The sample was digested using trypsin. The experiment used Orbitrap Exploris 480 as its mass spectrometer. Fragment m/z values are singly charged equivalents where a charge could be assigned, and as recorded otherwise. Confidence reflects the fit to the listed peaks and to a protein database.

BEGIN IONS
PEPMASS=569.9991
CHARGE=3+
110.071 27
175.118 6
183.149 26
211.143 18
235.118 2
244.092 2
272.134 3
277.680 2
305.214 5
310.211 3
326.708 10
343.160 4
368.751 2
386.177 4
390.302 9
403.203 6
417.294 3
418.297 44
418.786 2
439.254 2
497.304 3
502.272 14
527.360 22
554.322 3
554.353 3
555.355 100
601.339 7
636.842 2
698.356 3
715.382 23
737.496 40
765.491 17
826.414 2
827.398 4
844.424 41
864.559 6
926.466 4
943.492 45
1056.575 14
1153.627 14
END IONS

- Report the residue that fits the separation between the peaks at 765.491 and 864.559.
  The interval measures 99.068 and matches valine (V), residue mass 99.068.

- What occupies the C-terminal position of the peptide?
  Arginine, R.

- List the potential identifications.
  1. (tmtpro)-LHPLVENVVNNR (prob. 99%)

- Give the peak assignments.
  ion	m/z
b2	555.355
y8	943.492
b1	418.297
y7	844.424
a4	737.496
Imm-H	110.071
internal-PL-28	183.149
y6	715.382
a2	527.360
internal-PL	211.143
b4	765.491
y9	1056.575
y10	1153.627
y4	502.272
b3^2	326.708
a1	390.302
y5	601.339
y1	175.118
b5	864.559
y3	403.203
intact tag	305.214
internal-VEN	343.160
y3-17	386.177
y7-17	827.398
y8-17	926.466
internal-PLV	310.211
b6^2	497.304
y6-17	698.356
b7^2	554.322
y2-17	272.134
y7-18	826.414
internal-EN	244.092
y11-18^2	636.842
internal-PLVE	439.254
internal-HP	235.118

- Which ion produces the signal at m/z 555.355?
  The ion observed at m/z 555.355 is b2. It represents the first 2 residues (LH), charge 1+.